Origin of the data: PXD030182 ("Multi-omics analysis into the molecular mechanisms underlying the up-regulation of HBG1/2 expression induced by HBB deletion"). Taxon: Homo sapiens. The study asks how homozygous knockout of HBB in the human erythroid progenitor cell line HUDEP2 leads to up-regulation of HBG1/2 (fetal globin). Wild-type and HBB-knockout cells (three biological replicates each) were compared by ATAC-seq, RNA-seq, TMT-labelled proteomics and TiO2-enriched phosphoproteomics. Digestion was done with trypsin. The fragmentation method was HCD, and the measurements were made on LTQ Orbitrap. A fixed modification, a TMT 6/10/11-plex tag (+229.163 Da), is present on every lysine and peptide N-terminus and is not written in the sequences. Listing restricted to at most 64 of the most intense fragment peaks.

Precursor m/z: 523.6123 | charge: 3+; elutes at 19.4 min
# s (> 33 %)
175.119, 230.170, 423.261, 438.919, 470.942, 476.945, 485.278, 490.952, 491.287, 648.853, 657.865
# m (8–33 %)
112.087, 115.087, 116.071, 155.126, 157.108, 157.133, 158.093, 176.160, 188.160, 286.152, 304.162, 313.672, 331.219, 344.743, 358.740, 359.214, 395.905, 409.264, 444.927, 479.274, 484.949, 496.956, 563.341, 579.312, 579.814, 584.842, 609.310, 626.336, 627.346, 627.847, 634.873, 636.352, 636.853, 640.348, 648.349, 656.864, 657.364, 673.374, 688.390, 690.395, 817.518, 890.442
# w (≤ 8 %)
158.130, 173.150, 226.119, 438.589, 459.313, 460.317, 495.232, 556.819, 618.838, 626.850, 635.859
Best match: no reliable match
Neutral mass: 1567.815 Da